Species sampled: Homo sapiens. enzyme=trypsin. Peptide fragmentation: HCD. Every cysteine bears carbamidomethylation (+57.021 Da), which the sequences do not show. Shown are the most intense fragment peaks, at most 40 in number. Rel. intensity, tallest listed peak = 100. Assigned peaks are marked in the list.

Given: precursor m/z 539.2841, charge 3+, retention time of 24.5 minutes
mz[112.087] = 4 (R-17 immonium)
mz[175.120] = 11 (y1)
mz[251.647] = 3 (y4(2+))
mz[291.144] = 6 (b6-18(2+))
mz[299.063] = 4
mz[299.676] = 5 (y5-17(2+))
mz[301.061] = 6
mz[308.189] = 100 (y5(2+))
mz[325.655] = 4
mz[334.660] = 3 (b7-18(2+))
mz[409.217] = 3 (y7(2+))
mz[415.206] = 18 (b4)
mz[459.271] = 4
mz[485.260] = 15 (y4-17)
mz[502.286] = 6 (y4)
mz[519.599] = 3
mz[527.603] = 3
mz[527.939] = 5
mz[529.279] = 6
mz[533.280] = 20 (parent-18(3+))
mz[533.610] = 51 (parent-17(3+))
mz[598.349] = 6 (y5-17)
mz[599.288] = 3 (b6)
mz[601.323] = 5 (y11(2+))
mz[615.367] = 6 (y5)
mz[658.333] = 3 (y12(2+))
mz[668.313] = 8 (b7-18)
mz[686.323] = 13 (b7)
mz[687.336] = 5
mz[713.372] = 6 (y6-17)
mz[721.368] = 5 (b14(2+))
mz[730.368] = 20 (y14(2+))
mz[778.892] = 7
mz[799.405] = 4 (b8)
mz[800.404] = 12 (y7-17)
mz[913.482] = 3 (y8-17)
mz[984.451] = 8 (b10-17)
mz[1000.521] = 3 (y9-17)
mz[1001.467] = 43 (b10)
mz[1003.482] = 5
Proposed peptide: RSGNPSSLSDIGNRR (confident, 99%)
Modified residues: none
Formula: C63H110N26O24
Theoretical neutral mass: 1614.8186 Da
Precursor error: +7.3 ppm
Organism: Homo sapiens
Order not fixed by the main ion series: S2-G3, P5-S6, S9-D10, G12-R14